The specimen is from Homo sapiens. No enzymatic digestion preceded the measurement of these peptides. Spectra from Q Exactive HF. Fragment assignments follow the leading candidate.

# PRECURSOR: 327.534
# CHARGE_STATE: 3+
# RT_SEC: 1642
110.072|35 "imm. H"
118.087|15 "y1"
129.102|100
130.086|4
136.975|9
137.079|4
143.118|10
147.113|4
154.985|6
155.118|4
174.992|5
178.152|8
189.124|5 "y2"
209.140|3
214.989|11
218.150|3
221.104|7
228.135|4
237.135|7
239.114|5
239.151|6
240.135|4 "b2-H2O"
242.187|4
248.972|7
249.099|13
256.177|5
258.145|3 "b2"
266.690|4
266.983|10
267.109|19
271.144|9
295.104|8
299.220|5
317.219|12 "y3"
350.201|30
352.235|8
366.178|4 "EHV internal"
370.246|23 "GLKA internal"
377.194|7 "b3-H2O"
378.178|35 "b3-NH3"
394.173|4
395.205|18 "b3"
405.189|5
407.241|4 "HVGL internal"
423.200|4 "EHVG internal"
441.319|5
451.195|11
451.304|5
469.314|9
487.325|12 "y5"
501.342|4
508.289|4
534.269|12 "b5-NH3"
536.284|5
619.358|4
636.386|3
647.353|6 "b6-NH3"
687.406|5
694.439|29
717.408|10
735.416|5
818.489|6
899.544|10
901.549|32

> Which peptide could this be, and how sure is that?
{"KEHVGLKAV": 0.99}

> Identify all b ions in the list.
b2 and b3.

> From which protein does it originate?
Carbonic anhydrase-related protein (CA8, P35219), residues 174 to 182.

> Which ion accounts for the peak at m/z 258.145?
m/z 258.145 corresponds to b2, i.e. the first 2 residues (KE), charge 1+.

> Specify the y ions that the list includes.
y1, y2, y3 and y5.